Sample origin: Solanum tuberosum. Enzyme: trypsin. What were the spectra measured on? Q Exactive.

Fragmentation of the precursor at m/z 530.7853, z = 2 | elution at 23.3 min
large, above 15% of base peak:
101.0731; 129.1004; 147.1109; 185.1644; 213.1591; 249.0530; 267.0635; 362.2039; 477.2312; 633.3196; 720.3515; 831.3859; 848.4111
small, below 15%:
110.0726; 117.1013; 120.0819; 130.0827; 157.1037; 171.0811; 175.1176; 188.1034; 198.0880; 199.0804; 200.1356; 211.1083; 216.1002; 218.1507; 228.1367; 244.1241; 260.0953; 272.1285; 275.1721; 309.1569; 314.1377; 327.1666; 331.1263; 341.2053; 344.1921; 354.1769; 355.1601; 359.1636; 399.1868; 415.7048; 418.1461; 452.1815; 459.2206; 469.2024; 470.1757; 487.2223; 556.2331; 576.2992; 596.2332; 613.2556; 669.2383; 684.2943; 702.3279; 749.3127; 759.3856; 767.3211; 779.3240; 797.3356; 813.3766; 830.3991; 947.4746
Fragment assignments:
* 147.1109 = y1 +K
* 218.1507 = y2 +A
* 275.1721 = y3 +G
* 362.2039 = y4 +S
* 477.2312 = y5 +D
* 576.2992 = y6 +V
* 633.3196 = y7 +G
* 720.3515 = y8 +S
* 848.4111 = y9 +Q
* 947.4746 = y10 +V
* 213.1591 = b2 +LV
* 344.1921 = y4-H2O
* 459.2206 = y5-H2O
* 830.3991 = y9-H2O
* 831.3859 = y9-NH3
* 415.7048 = y9-H2O²⁺
* 185.1644 = a2
* 188.1034 = internal QS-CO
* 198.0880 = internal QS-H2O
* 216.1002 = internal QS
* 228.1367 = internal VQ
* 331.1263 = internal DSGA
Potential peptides:
#1 LVQSGVDSGAK	99%
Modifications: none
Molecular formula: C44H77N13O17
Share of listed intensity explained: 62%
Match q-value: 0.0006